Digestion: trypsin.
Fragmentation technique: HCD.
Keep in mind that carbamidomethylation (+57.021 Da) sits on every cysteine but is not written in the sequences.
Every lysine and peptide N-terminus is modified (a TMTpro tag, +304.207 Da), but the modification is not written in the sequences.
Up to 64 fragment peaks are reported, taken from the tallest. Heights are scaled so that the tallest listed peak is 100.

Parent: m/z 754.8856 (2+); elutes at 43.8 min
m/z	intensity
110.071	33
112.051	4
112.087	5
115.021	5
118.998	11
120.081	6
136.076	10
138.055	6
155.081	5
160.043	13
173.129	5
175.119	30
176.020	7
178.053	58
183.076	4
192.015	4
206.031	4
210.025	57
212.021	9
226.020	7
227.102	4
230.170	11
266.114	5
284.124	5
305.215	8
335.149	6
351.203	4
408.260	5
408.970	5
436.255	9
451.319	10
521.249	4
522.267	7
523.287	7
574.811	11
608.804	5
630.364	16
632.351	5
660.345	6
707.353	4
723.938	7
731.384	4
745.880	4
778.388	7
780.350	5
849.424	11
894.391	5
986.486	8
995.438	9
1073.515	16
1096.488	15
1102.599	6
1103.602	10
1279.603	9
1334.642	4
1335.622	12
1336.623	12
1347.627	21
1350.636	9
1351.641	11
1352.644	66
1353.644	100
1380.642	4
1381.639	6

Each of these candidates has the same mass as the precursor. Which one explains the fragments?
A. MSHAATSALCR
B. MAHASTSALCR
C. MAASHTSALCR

Option A. For the b and y ions, the match counts are 12 for A, 6 for B and 6 for C.

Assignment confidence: 99%
Interpreted peaks:
m/z 110.071: imm(H)
m/z 112.087: imm(R-NH3)
m/z 175.119: y1
m/z 305.215: cleaved tag
m/z 335.149: y2
m/z 408.260: a1
m/z 436.255: b1
m/z 522.267: b8-H2O(2+)
m/z 523.287: b2
m/z 632.351: a3
m/z 660.345: b3
m/z 707.353: y6
m/z 731.384: b4
m/z 745.880: p-H2O(2+)
m/z 778.388: y7
m/z 849.424: y8
m/z 986.486: y9
m/z 1073.515: y10
m/z 1334.642: b10